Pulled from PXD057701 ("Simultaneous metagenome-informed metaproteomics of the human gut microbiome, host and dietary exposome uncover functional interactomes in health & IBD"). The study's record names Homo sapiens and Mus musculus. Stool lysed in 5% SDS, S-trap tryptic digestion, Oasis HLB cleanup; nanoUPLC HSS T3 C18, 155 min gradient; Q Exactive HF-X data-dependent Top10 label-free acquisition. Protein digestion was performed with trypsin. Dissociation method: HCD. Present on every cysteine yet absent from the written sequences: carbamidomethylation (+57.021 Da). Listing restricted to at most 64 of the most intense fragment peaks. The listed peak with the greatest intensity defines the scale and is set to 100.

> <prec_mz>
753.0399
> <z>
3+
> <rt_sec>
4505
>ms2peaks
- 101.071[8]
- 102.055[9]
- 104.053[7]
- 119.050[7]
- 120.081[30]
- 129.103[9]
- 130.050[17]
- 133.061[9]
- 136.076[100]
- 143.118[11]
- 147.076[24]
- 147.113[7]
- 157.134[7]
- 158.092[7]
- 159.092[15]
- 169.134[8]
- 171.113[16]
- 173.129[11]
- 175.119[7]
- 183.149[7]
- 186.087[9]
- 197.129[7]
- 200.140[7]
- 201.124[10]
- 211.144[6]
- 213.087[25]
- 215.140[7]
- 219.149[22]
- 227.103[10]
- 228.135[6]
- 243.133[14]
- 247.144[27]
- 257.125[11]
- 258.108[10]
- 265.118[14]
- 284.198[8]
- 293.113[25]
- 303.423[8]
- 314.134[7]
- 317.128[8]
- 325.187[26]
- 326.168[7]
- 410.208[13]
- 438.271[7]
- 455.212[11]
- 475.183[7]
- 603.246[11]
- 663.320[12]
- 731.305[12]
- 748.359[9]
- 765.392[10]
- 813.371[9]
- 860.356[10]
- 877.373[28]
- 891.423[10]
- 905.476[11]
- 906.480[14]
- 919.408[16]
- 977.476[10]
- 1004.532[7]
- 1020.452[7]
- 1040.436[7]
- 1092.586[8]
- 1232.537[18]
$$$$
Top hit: YEVPVPLNIPDTPTSSEENR (probable, 90%)
Mods: none | Chemical formula: C98H153N25O36 | Monoisotopic mass: 2256.0910 Da | Bond coverage: 5 of 19 | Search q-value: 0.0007 | Neutral mass: 2256.098 Da
Peak labels:
  136.076 immonium Y
  325.187 internal-PLN
  293.113 b(2)
  1232.537 y(11)
  919.408 y(8)
  265.118 a(2)
  102.055 immonium E
  438.271 internal-PLNI
  326.168 internal-EVP
  175.119 y(1)
  158.092 y(1)-NH3
  1020.452 y(9)
  314.134 internal-PDT